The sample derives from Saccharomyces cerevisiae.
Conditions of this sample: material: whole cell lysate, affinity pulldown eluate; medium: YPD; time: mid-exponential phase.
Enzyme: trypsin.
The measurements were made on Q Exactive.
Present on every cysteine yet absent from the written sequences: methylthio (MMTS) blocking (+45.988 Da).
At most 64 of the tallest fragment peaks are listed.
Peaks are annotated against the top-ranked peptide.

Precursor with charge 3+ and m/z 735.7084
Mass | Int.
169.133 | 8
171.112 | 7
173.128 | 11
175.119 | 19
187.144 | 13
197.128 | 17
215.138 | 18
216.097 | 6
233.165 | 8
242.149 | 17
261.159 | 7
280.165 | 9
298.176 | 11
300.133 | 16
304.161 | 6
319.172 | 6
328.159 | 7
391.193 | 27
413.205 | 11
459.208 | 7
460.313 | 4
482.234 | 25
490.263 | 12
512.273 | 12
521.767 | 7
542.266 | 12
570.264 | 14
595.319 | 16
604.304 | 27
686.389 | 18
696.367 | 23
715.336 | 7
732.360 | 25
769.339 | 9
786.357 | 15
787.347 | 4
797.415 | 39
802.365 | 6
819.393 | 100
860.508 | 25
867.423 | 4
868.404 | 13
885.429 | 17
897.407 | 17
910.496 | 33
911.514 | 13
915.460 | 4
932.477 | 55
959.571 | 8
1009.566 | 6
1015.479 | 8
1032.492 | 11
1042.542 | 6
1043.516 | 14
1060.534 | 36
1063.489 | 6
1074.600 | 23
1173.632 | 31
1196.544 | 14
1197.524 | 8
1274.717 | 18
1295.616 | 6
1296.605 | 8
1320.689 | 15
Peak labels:
ion	m/z
y1	175.119
a2	187.144
b2-H2O	197.128
b2	215.138
internal SQ	216.097
internal FL-CO	233.165
internal LQ	242.149
internal FL	261.159
y2	304.161
internal VNN	328.159
y3	391.193
b4	459.208
y4	490.263
y9-H2O++	521.767
y5	604.304
y6-NH3	715.336
y6	732.360
b7-NH3	769.339
b7	786.357
y7-NH3	802.365
y7	819.393
b8-H2O	867.423
b8-NH3	868.404
b8	885.429
y8-NH3	915.460
y8	932.477
b9-NH3	1015.479
b9	1032.492
y9-NH3	1043.516
y9	1060.534
y11	1320.689
Top hit: LTEDVNNVFLQLSQNVSER 0.99
Mods: none
Calculated monoisotopic mass: 2204.1073 Da
Matched intensity: 54%
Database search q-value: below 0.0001
Protein: eIF-2-alpha kinase activator GCN1 (GCN1, P33892)
Protein's organism: Saccharomyces cerevisiae
Neutral mass: 2204.103 Da
Residues the ladder does not order: L1-T2, E3-D4, V5-N7